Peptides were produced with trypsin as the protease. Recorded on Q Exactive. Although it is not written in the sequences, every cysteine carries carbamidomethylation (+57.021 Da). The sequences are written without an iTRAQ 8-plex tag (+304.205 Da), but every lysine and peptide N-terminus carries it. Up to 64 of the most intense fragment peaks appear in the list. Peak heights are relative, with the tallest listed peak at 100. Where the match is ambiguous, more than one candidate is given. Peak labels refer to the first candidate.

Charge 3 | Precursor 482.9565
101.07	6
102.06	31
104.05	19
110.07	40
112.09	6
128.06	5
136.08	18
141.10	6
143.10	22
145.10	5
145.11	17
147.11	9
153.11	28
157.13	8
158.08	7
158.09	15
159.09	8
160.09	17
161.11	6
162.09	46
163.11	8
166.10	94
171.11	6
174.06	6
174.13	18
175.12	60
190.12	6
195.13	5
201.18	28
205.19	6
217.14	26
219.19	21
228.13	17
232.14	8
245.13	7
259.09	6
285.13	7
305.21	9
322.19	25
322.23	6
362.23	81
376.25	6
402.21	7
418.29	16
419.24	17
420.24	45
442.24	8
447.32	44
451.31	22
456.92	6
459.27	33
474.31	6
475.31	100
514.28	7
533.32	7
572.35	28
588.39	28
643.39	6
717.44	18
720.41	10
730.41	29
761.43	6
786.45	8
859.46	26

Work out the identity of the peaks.
175.12 is y1 +R | 232.14 is y2 +G | 459.27 is y4 +NL | 572.35 is y5 +L | 643.39 is y6 +A | 730.41 is y7 +S | 859.46 is y8 +E | 362.23 is b1 +G | 475.31 is b2 +L | 588.39 is b3 +I | 717.44 is b4 +E | 158.09 is y1-17 | 442.24 is y4-17 | 786.45 is b5-18 | 447.32 is a2 | 102.06 is imm E | 112.09 is imm R-17 | 305.21 is tag ion

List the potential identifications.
{"GLIESALNLGR": "99%"}